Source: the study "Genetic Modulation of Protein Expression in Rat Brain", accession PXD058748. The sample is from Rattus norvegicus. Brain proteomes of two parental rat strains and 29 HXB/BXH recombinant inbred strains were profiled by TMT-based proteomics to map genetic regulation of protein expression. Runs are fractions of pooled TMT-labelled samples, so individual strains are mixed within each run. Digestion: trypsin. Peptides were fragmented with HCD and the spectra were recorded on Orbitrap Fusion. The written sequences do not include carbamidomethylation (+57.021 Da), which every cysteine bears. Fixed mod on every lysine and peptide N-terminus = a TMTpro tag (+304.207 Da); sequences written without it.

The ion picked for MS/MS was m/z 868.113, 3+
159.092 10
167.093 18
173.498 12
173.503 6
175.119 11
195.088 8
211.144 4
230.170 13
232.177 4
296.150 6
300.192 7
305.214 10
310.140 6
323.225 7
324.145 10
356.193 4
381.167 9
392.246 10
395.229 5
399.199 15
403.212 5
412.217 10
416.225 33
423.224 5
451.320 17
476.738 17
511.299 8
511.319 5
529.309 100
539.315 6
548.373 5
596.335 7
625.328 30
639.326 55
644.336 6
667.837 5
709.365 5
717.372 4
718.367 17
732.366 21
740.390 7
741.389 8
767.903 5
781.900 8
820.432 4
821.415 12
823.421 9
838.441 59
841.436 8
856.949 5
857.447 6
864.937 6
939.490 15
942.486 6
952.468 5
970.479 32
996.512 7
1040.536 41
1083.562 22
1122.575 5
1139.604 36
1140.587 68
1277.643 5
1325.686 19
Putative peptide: SFGSGTELGHWVTTPPDIPGSR (0.99)
Elemental formula: C110[13C]7H177N29[15N]2O36
Calculated monoisotopic mass: 2601.3148 Da
Share of listed intensity explained: 78%
Backbone bonds with an ion: 18 of 21
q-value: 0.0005
Precursor neutral mass: 2601.317 Da
Stretches of unproven order: S4-G5, P19-S21
Matched peaks:
175.12	y1
416.23	y4
529.31	y5
644.34	y6
741.39	y7
838.44	y8
939.49	y9
1040.54	y10
1139.60	y11
1325.69	y12
392.25	b1
539.32	b2
596.34	b3
740.39	b5
841.44	b6
970.48	b7
1083.56	b8
1140.59	b9
1277.64	b10
639.33	b10++
732.37	b11++
781.90	b12++
399.20	y4-NH3
511.30	y5-H2O
820.43	y8-H2O
821.42	y8-NH3
823.42	b6-H2O
952.47	b7-H2O
1122.58	b9-H2O
511.32	a2
942.49	a7
167.09	internal GH-CO
195.09	internal GH
211.14	internal IP
296.15	internal HW-CO
310.14	internal PPD
324.15	internal HW
381.17	internal GHW
423.22	internal PPDI
159.09	immonium W
305.21	cleaved tag